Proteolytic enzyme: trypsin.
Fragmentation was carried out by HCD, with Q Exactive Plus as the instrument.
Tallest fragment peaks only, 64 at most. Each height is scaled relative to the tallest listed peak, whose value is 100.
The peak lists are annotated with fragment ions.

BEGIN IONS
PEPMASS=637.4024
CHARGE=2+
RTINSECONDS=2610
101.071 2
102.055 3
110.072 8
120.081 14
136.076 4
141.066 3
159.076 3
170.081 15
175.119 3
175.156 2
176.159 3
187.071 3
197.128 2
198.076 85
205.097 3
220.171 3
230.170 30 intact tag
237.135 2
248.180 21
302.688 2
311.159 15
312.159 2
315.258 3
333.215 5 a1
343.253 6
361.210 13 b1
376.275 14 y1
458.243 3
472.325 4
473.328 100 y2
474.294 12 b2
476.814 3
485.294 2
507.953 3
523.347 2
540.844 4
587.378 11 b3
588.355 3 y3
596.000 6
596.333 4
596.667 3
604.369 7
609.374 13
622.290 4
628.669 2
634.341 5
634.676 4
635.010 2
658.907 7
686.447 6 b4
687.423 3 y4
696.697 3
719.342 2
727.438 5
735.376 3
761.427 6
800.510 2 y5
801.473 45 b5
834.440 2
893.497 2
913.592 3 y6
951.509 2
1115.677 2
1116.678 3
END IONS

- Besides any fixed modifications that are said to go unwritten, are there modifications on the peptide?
  Yes. To be listed: a TMT 6/10/11-plex tag on the N-terminus and a TMT 6/10/11-plex tag on K7.

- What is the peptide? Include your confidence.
  [TMT6plex]-MLLVDPK[TMT6plex] (very strong)

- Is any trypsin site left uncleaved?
  Zero missed sites.

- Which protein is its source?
  DNA translocase FtsK (E8L03_03770, A0ABX6NES4), residues 588 to 594 (not unique: other genes encoding it, 1).